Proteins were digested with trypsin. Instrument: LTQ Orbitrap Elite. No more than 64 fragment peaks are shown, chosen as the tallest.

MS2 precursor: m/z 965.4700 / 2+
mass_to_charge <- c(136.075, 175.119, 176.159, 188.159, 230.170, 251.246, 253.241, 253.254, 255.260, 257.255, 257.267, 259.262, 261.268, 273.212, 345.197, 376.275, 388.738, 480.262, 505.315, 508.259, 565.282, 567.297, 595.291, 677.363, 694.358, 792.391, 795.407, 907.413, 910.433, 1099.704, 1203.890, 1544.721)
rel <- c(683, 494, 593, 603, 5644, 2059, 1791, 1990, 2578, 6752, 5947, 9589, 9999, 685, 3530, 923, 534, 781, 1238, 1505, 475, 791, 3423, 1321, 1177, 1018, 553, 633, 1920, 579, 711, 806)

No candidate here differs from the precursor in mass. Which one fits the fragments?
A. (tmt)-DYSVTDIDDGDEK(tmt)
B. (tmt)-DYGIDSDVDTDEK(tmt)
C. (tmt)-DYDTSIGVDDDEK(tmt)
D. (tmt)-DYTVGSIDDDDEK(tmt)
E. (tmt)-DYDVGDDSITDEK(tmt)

A fits best.

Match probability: 0.99
Labelled peaks:
mz,ion
136.075,imm. Y
230.170,tag ion
345.197,b1
376.275,y1
480.262,a2
505.315,y2
508.259,b2
567.297,a3
595.291,b3
677.363,y4
694.358,b4
792.391,y5
795.407,b5
907.413,y6
910.433,b6